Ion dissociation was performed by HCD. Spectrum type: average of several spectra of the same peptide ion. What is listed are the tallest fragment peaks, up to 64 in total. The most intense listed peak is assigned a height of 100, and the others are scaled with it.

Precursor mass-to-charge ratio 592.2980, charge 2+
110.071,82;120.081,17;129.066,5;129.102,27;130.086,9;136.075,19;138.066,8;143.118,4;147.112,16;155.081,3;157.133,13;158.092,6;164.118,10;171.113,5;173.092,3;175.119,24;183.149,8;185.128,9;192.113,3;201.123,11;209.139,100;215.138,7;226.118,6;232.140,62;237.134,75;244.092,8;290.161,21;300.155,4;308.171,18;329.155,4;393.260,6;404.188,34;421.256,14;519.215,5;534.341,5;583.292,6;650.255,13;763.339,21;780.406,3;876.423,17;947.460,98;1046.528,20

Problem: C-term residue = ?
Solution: Arginine, written R.

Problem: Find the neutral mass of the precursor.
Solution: 1182.581 Da, from (m/z − 1.00728) × 2.

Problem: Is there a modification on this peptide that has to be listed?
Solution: Yes, the following: deamidation on N9.

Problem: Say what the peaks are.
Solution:
m/z 209.139: a2
m/z 947.460: y9
m/z 110.071: immonium H
m/z 237.134: b2
m/z 232.140: y2
m/z 404.188: y4
m/z 175.119: y1
m/z 290.161: b3-H2O
m/z 763.339: y7
m/z 1046.528: y10
m/z 308.171: b3
m/z 876.423: y8
m/z 421.256: b4
m/z 157.133: int AI-CO
m/z 650.255: y6
m/z 185.128: int AI
m/z 393.260: a4
m/z 583.292: p-H2O^2
m/z 158.092: y1-NH3
m/z 519.215: y5
m/z 534.341: b5
m/z 171.113: int VA
m/z 143.118: int VA-CO
m/z 329.155: y3-H2O
m/z 780.406: b7

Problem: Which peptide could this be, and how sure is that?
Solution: HVAIIMDGN[Deamidated]GR
ID confidence: 0.99

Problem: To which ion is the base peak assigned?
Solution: The ion at m/z 209.139 is a2, corresponding to the first 2 residues (HV), charge 1+, minus CO.

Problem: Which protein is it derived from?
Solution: Ditrans,polycis-undecaprenyl-diphosphate synthase ((2E,6E)-farnesyl-diphosphate specific) (ispU, P60472), residues 20 to 30.